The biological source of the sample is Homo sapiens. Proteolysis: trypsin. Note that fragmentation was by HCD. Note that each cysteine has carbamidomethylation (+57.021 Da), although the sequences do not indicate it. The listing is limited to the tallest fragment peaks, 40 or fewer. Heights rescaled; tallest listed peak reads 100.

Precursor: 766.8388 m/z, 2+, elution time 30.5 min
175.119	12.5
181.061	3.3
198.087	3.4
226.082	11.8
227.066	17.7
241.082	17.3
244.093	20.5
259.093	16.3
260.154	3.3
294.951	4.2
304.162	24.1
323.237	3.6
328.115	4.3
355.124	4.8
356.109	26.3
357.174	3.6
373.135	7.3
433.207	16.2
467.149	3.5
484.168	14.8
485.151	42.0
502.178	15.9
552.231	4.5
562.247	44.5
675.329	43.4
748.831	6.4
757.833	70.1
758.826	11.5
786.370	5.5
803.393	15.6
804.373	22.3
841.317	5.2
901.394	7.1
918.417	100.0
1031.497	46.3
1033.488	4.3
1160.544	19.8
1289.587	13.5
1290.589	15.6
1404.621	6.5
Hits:
  QDEEINQ[Deamidated]IEEER (0.55)
  QDEEIN[Deamidated]QIEEER (0.45)
Too few site-determining ions to place the modification firmly.
Annotated peaks for the first candidate:
  918.417 y7
  757.833 parent-H2O++
  1031.497 y8
  562.247 y4
  675.329 y5
  485.151 b4-NH3
  356.109 b3-NH3
  304.162 y2
  804.373 y6
  244.093 b2
  1160.544 y9
  227.066 b2-NH3
  241.082 EE-H2O internal
  259.093 EE internal
  433.207 y3
  502.178 b4
  1290.589 y10 M+1
  484.168 b4-H2O
  1289.587 y10
  175.119 y1
  226.082 b2-H2O
  373.135 b3
  901.394 y7-NH3
  1404.621 y11
  786.370 y6-H2O
  841.317 b7-NH3
  355.124 b3-H2O
  357.174 EIN internal